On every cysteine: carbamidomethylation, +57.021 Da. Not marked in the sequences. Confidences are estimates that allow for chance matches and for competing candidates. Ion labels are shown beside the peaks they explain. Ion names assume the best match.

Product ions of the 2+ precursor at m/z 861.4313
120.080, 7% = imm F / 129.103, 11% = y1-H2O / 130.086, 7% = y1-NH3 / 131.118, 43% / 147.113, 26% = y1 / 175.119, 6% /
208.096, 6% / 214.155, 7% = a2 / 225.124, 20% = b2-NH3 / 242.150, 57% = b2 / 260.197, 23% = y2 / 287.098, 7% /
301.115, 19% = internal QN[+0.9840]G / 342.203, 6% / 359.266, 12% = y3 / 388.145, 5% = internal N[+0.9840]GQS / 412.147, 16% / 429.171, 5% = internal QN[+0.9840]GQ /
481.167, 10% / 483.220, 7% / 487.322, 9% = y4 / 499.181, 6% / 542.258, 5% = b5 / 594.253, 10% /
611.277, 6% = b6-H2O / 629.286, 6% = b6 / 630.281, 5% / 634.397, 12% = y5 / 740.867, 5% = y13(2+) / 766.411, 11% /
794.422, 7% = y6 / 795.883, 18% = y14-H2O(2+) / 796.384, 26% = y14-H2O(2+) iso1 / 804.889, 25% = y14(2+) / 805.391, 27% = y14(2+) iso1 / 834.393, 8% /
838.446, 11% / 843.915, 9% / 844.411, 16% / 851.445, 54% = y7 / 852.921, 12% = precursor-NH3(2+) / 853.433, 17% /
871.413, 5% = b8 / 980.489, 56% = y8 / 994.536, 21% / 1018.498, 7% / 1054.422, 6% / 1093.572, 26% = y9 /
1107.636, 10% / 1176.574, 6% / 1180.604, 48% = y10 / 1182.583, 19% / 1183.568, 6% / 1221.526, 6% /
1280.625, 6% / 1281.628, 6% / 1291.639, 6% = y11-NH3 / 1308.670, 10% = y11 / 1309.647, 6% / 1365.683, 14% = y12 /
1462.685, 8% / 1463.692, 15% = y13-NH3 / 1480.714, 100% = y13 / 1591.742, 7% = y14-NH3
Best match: IQN[+0.9840]GQSLEGCFQVIK
Estimated confidence: 99%
Elemental formula: C74H120N20O25S
Theoretical neutral mass: 1720.8454 Da
Mass error: +1.5 ppm
Bonds covered: 14 of 14
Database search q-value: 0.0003
Species: Mus musculus
Observed mass: 1720.848 Da

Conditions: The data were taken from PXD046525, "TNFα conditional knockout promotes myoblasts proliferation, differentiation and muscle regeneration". The analysed material came from Mus musculus. The sample: material: primary myoblasts; genotype: floxed control (Tnf flox); time: 2 days differentiation; extract: cytoplasmic protein fraction. Cleavage enzyme: trypsin. Fragmentation by HCD; spectra measured on Orbitrap Exploris 480.